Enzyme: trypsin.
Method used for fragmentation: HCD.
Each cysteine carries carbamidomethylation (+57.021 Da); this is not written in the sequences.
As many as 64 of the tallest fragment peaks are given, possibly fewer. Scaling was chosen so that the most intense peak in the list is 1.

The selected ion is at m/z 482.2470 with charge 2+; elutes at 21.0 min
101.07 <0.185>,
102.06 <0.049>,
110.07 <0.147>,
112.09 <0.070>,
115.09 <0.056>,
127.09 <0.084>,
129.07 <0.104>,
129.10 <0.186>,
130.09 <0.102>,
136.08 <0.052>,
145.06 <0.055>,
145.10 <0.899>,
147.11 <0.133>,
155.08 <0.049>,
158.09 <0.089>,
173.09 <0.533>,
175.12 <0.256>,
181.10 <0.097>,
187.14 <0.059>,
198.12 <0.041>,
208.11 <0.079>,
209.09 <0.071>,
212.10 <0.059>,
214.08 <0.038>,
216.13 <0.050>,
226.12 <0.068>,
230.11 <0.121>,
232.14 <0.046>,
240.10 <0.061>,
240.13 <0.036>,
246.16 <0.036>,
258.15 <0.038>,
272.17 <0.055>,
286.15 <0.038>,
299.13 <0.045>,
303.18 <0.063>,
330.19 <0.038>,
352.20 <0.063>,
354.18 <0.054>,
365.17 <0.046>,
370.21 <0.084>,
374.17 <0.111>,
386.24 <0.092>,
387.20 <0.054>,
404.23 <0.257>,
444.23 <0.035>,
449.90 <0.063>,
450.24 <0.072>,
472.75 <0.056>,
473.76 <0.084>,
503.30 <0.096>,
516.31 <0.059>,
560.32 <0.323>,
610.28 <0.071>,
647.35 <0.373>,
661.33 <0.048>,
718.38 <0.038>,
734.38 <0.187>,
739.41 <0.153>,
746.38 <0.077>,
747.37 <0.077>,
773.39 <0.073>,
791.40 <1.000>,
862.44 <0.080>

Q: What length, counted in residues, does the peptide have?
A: 11 residues in total.

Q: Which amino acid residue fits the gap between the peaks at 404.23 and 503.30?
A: The interval measures 99.07 and matches valine (V), residue mass 99.07.

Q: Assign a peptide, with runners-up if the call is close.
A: TAGSSGVTAGR
Match probability: 99%

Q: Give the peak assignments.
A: y9 791.40 | a2 145.10 | b2 173.09 | y7 647.35 | y6 560.32 | y4 404.23 | y1 175.12 | y8 734.38 | internal AG-CO 101.07 | b3 230.11 | internal AG 129.07 | y5 503.30 | y1-NH3 158.09 | y10 862.44 | y9-H2O 773.39 | R-NH3 immonium 112.09 | y3 303.18 | b3-H2O 212.10 | internal GS 145.06 | y4-NH3 387.20 | b2-H2O 155.08 | y2 232.14 | b4-H2O 299.13 | y3-NH3 286.15 | internal GVT 258.15 | internal GVT-H2O 240.13

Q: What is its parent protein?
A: Protein-lysine 6-oxidase (LOX, P28300), residues 106 to 116.

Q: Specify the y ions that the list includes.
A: y1, y2, y3, y4, y5, y6, y7, y8, y9 and y10.

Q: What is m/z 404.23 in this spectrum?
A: m/z 404.23 corresponds to y4, i.e. the last 4 residues (TAGR), charge 1+.